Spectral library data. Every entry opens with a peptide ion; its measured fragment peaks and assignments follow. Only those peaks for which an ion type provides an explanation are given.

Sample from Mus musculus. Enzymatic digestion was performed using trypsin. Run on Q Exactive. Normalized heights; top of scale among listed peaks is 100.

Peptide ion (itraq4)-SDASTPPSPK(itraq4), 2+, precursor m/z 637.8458
145.108	8	tag ion
157.097	1	int(PS-CO)
171.113	2	int(TP-CO)
185.092	2	int(PS)
195.113	2	int(PP)
199.108	1	int(TP)
204.145	3	a1
232.141	7	b1
264.134	2	int(PPS-H2O)
282.145	9	int(PPS)
291.215	18	y1
329.158	1	b2-H2O
335.206	4	y5++
347.168	42	b2
370.257	2	y2-H2O
388.267	100	y2
390.211	5	a3
418.205	30	b3
457.289	7	y3-H2O
475.300	16	y3
477.243	6	a4
487.227	24	b4-H2O
505.238	19	b4
554.342	3	y4-H2O
572.353	24	y4
578.291	4	a5
588.275	19	b5-H2O
606.286	11	b5
628.841	1	precursor-H2O++
651.396	3	y5-H2O
669.405	79	y5
685.327	2	b6-H2O
770.453	5	y6
857.484	3	y7
928.522	2	y8
1043.550	1	y9
Reliability: 0.99

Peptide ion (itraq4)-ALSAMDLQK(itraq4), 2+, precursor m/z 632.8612
101.071	4	imm(Q)
145.109	59	tag ion
188.150	26	a1
201.124	4	int(LS)
216.146	50	b1
291.215	100	y1
301.235	9	a2
318.112	4	int(AMD)
329.230	18	b2
388.268	7	a3
398.252	23	b3-H2O
401.263	14	y2-H2O
402.246	30	y2-NH3
405.144	8	int(SAMD)
416.263	20	b3
419.273	23	y2
459.305	5	a4
469.289	23	b4-H2O
487.300	26	b4
532.358	63	y3
618.341	7	b5
647.385	24	y4
733.368	44	b6
778.426	21	y5
846.451	5	b7
849.464	19	y6
936.495	42	y7
1049.579	23	y8
Reliability: 0.99

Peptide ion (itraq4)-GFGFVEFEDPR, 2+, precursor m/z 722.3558
120.081	5	imm(F)
145.108	17	tag ion
158.092	4	y1-NH3
175.119	26	y1
202.130	4	b1
255.145	8	y2-NH3
272.172	100	y2
321.205	3	a2
349.199	5	b2
406.220	14	b3
525.295	15	a4
553.290	18	b4
652.357	8	b5
781.403	8	b6
Reliability: 0.99

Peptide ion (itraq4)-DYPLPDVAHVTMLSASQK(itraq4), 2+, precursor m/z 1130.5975
110.071	19	imm(H)
136.076	7	imm(Y)
145.108	16	tag ion
183.149	11	int(PL-CO)
209.103	14	int(AH)
209.140	10	int(HV-CO)
211.144	13	int(PL)
213.087	22	int(PD)
233.128	6	int(YP-CO)
237.134	18	int(HV)
260.136	100	b1
261.123	7	int(YP)
291.214	57	y1
308.172	23	int(VAH)
312.155	24	int(PDV)
383.192	18	int(PDVA)
395.204	25	a2
401.264	9	y2-H2O
402.246	20	y2-NH3
407.239	6	int(VAHV)
419.273	18	y2
423.199	92	b2
492.256	30	a3
506.305	52	y3
520.251	94	b3
577.343	30	y4
593.328	6	int(PLPDVA)
605.342	32	a4
619.319	25	int(PDVAHV)
633.337	68	b4
646.364	9	y5-H2O
664.375	50	y5
730.387	11	b5
777.460	33	y6
814.431	6	y14++
845.416	32	b6
908.501	21	y7
944.482	15	b7
991.541	10	y8-H2O
992.525	7	y8-NH3
1009.548	56	y8
1015.519	14	b8
1108.617	26	y9
1124.584	6	a9
1152.583	6	b9
1245.674	16	y10
1316.707	10	y11
1627.874	8	y14
Reliability: 0.99

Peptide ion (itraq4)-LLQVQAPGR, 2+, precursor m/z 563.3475
145.108	51	tag ion
158.092	11	y1-NH3
175.119	42	y1
228.134	9	int(QV)
230.198	16	a1
242.149	6	int(LQ)
258.193	34	b1
312.166	36	y3-NH3
329.193	24	y3
371.278	13	b2
383.204	8	y4-NH3
400.230	17	y4
471.341	10	a3
499.336	37	b3
511.260	7	y5-NH3
528.289	26	y5
554.834	8	precursor-NH3++
598.405	15	b4
627.357	44	y6
726.465	12	b5
738.391	14	y7-NH3
755.416	50	y7
797.500	6	b6
868.500	100	y8
Reliability: 0.99

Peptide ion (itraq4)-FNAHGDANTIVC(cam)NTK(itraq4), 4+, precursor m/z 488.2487
110.071	18	imm(H)
133.043	17	imm(C(cam))
145.108	33	tag ion
291.215	69	y1
307.662	13	b4++
336.173	9	b5++
374.252	11	y2-H2O
392.263	37	y2
393.686	89	b6++
429.205	55	b7++
477.221	7	b8-H2O++
477.258	24	b3
486.227	100	b8++
506.306	34	y3
527.745	90	b9-H2O++
536.751	36	b9++
586.324	11	a4
614.318	14	b4
649.311	15	y4-NH3
666.338	37	y4
748.382	7	y5-NH3
765.406	18	y5
786.366	13	b6
857.404	8	b7
971.447	7	b8
1054.484	6	b9-H2O
Reliability: 0.99